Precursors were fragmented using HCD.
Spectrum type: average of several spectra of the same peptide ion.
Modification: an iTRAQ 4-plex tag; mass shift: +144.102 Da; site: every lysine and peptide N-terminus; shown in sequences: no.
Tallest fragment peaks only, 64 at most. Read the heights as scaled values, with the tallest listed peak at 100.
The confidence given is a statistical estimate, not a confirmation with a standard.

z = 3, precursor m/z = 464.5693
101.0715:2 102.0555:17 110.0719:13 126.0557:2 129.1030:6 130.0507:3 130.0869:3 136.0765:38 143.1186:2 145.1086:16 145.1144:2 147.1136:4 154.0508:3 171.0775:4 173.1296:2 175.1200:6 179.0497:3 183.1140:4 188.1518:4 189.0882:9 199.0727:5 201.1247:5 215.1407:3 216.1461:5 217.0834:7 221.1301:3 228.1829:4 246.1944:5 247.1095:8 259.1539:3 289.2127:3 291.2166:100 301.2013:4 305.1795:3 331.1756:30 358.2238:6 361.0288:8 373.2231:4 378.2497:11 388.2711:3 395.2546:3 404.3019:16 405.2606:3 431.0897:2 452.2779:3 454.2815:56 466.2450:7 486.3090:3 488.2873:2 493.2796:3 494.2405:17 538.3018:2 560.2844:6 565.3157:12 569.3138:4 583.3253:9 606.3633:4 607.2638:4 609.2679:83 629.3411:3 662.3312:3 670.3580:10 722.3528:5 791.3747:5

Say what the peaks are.
imm E	102.0555
imm Y	136.0765
cleaved tag	145.1086
internal-LS-CO	173.1296
internal-LS-H2O	183.1140
a(1)	188.1518
internal-SE-CO	189.0882
internal-SE-H2O	199.0727
internal-LS	201.1247
b(1)	216.1461
internal-SE	217.0834
y(1)	291.2166
b(2)	331.1756
y(2)	454.2815
a(3)	466.2450
b(3)	494.2405
y(3)-H2O	565.3157
y(3)	583.3253
b(4)	609.2679
y(4)	670.3580
b(5)	722.3528
b(6)-H2O	791.3747

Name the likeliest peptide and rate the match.
ADYDLSEYK
Confidence in the match: 99%

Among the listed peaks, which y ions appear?
y1, y2, y3 and y4.

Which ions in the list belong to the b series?
b1, b2, b3, b4 and b5.

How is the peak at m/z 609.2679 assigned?
The identity of the m/z 609.2679 peak is b(4): the first 4 residues (ADYD), charge 1+.